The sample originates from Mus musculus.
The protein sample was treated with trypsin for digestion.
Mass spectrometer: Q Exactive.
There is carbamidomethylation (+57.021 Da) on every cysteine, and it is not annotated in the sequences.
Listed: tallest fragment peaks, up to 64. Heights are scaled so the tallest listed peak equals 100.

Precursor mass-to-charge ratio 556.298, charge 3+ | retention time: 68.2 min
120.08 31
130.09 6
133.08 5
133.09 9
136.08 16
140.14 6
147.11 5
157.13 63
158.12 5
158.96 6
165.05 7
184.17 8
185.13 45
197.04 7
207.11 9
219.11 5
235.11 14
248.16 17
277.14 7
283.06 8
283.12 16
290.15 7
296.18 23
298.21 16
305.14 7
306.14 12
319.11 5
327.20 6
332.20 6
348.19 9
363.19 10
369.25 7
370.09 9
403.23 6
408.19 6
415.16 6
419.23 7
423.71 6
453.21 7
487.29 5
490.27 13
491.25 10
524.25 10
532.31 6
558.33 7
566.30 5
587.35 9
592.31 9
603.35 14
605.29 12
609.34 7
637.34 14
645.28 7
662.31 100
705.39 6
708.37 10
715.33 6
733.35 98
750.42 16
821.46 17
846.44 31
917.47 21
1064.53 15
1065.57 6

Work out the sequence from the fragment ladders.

The uncharged mass of the precursor at m/z 556.298 (3+) is 1665.872 Da.

y series from the C-terminal end, starting value H2O + H+ (19.018):
y1 147.11: +128.09 = K
y2 248.16: +101.05 = T
y3 363.19: +115.03 = D
y4 491.25: +128.06 = Q
y5 605.29: +114.04 = N
y6 662.31: +57.02 = G
y7 733.35: +71.04 = A
y8 846.44: +113.09 = L/I
y9 917.47: +71.03 = A
y10 1064.53: +147.06 = F
Last y -> MH+ (whole peptide): 602.35 = residues left unassigned

The b series is read from the N-terminus and starts from a proton (1.007):
b2 185.13: +184.12 = perhaps A + L/I (order unknown)
b3 298.21: +113.08 = L/I
b4 369.25: +71.04 = A
b5 532.31: +163.06 = Y
b6 603.35: +71.04 = A
b7 750.42: +147.07 = F
b8 821.46: +71.04 = A

Together the steps give (184.12 Da)LAYAFALAGNQDTK, with each open stretch written as its mass. Mass does not tell L from I, so L stands for either.

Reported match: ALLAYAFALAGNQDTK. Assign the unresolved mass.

The gap of 184.12 is AL, calculated 184.121.
Whole peptide: calculated 1665.873 Da, measured 1665.872.

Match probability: 99%
Marked peaks: Imm-F at 120.08, y1-NH3 at 130.09, Imm-Y at 136.08, y1 at 147.11, a2 at 157.13, b2 at 185.13, internal AY-CO at 207.11, internal AF at 219.11, internal AY at 235.11, y2 at 248.16, internal AFA at 290.15, b3 at 298.21, internal AYA at 306.14, internal FAL at 332.20, internal LAY at 348.19, y3 at 363.19, b4 at 369.25, internal AFAL at 403.23, internal GNQD at 415.16, internal LAYA at 419.23, y8(2+) at 423.71, internal AYAF at 453.21, y4 at 491.25, b5 at 532.31, b6 at 603.35, y5 at 605.29, y6-NH3 at 645.28, y6 at 662.31, y7-H2O at 715.33, y7 at 733.35, b7 at 750.42, b8 at 821.46, y8 at 846.44, y9 at 917.47, y10 at 1064.53